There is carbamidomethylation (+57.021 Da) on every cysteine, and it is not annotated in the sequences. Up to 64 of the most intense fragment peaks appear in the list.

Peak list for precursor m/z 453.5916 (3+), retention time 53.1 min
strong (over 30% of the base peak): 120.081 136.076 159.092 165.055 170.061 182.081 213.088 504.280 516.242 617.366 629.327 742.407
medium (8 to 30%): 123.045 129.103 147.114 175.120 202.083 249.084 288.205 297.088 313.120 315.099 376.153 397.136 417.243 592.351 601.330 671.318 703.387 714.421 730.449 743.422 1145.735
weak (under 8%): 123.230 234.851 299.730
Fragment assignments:
y1: 175.120
y2: 288.205
y3: 417.243
y4: 504.280
b4: 516.242
a5: 601.330
y5: 617.366
b5: 629.327
a6: 714.421
y6: 730.449
b6: 742.407
Proposed peptide: RETELLLSEIR, firm, 99%
Elemental formula: C58H103N17O20
Calculated monoisotopic mass: 1357.7565 Da
Error: -2.6 ppm
Intensity explained: 44%
Bonds covered: 7 of 10
Species: Aspergillus oryzae
Observed mass: 1357.753 Da
Order not fixed by the main ion series: R1-E4

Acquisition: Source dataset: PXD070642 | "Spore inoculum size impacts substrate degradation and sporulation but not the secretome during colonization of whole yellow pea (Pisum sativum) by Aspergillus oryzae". Species listed for the study: Lathyrus oleraceus and Aspergillus oryzae RIB40. Recorded for this sample: material: aqueous extract of colonized pea; time: 7 days; medium: whole yellow pea (solid-state fermentation). The digestion used trypsin. MS used: Orbitrap Exploris 480.